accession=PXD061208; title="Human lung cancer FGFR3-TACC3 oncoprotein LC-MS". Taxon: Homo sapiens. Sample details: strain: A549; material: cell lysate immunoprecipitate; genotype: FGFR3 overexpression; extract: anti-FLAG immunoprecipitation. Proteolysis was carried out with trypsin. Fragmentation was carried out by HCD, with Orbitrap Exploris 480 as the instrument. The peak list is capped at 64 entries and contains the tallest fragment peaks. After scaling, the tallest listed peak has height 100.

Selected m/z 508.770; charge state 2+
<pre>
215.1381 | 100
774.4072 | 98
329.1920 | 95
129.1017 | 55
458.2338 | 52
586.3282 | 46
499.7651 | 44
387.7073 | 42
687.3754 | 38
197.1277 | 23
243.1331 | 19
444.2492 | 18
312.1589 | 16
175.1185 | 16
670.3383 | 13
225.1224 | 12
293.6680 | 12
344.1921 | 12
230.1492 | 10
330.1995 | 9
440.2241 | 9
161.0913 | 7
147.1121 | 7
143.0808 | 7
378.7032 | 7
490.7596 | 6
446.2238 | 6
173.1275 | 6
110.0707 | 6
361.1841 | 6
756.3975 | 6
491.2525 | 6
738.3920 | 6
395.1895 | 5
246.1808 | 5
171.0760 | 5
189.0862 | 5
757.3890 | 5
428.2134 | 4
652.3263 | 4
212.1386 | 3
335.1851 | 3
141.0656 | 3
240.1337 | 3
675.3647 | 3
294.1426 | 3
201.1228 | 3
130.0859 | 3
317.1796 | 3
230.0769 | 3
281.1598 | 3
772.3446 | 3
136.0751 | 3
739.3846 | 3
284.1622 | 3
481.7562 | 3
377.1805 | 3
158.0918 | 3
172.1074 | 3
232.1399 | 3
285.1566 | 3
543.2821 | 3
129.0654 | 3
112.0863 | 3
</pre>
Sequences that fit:
  ELSTKEPGR (prob. 99%)
Modifications: none | Elemental formula: C42H73N13O16 | Backbone bonds with an ion: 8 of 8 | Protein: Ataxin-2-like protein (ATXN2L, Q8WWM7) | Location: 508-516 | Species: Homo sapiens | Residues the ladder does not order: none
Interpreted peaks:
- y1, 175.1185
- y2, 232.1399
- y3, 329.1920
- y4, 458.2338
- y5, 586.3282
- y5^2+, 293.6680
- y6, 687.3754
- y6^2+, 344.1921
- y7, 774.4072
- y7^2+, 387.7073
- y8^2+, 444.2492
- b2, 243.1331
- y1-NH3, 158.0918
- y4-H2O, 440.2241
- y5-NH3^2+, 285.1566
- y6-H2O^2+, 335.1851
- y7-H2O, 756.3975
- y7-H2O^2+, 378.7032
- b2-H2O, 225.1224
- b6-H2O, 670.3383
- a2, 215.1381
- precursor-H2O^2+, 499.7651
- internal ST-CO, 161.0913
- internal ST-H2O, 171.0760
- internal LS-CO, 173.1275
- internal ST, 189.0862
- internal LS, 201.1228
- internal TK-H2O, 212.1386
- internal TK, 230.1492
- internal STK, 317.1796
- internal STKE, 446.2238
- Imm-R-NH3, 112.0863